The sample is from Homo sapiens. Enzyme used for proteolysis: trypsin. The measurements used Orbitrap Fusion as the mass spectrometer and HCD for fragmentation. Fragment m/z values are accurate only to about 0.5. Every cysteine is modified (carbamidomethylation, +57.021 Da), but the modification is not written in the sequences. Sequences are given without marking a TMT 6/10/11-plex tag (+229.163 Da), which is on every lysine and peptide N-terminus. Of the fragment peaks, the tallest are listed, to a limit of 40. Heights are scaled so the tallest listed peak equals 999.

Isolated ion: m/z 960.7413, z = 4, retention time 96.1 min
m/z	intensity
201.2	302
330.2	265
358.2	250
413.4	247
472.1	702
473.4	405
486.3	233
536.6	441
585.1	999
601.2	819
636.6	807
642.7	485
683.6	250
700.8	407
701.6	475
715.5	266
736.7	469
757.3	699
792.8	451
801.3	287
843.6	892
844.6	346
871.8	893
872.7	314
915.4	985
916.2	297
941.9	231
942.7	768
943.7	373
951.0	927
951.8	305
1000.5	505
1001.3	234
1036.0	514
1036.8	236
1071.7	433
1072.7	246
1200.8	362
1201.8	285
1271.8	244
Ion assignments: 585.1: y10++, 915.4: y18++, 951.0: y19++, 843.6: b7+, 942.7: b8+, 757.3: y14++, 1036.0: y21++, 1000.5: y20++, 642.7: y11++, 1071.7: b9+, 473.4: y2+, 943.7: b8+ isotope, 1200.8: b10+, 844.6: b7+ isotope, 801.3: b14++, 1201.8: b10+ isotope, 715.5: b6+, 330.2: a2+, 683.6: y4+, 1072.7: b9+ isotope, 1271.8: b11+, 486.3: b3+, 941.9: y19-H2O++
Call: GAQAGTQVEEAEAEAVAVASGTAGGDDGGASGRPLPK
Confidence: 0.99
Mods: only the fixed ones
Molecular formula: C154[13C]8H265N45[15N]2O60
Theoretical neutral mass: 3838.9339 Da
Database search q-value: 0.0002
Source protein: Anion exchange protein 2 (SLC4A2, P04920)
Protein positions: 189-225
Precursor neutral mass: 3838.936 Da
Order taken from the database: G1-Q3, A4-T6, E12-E14, A15-V16, S20-A23, G24-D26, G28-R33, P34-L35, P36-K37